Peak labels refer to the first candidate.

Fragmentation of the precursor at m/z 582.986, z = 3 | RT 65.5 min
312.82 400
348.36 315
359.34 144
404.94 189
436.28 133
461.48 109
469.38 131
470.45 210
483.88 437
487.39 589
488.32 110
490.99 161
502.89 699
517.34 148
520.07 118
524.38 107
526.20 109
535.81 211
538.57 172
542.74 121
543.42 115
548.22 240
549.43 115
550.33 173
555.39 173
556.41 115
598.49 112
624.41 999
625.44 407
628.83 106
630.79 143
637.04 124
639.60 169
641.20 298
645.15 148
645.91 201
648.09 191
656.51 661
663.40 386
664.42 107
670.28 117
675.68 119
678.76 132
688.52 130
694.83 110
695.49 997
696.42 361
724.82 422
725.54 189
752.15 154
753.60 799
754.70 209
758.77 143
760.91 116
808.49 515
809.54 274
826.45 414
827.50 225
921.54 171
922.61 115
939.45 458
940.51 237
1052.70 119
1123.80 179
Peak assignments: y5(2+) 312.82, y6(2+) 348.36, y3 359.34, y7(2+) or b7-H2O(2+) 404.94, b4 436.28, y8(2+) or b8-H2O(2+) 461.48, y4-H2O 469.38, b8(2+) 470.45, y12(3+) 483.88, y4 487.39, y4 isotope 488.32, y13(3+) 502.89, b5 550.33, y5 624.41, y5 isotope 625.44, b11(2+) 630.79, y11(2+) 656.51, b6 663.40, b6 isotope 664.42, b12(2+) 694.83, y6 695.49, y6 isotope 696.42, y12(2+) 724.82, y13(2+) 753.60, y7 808.49, y7 isotope 809.54, b7 826.45, b7 isotope 827.50, y8 or b8-H2O 921.54, b8 939.45, b8 isotope 940.51, b9 1052.70
Sequence: [Formyl]-NVGHNIYILAHQLAR
Conf.: 75%
Also possible: another sequence or form [25%]
Precursor neutral mass: 1745.936 Da

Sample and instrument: Species listed for the study: Mus musculus and Rattus norvegicus. Conditions of this sample: material: brain membrane fraction; treatment: affinity purification with anti-RTN4R; method: Orbitrap Elite, CID top10. Digestion: trypsin. Fragment m/z values are accurate only to about 0.5.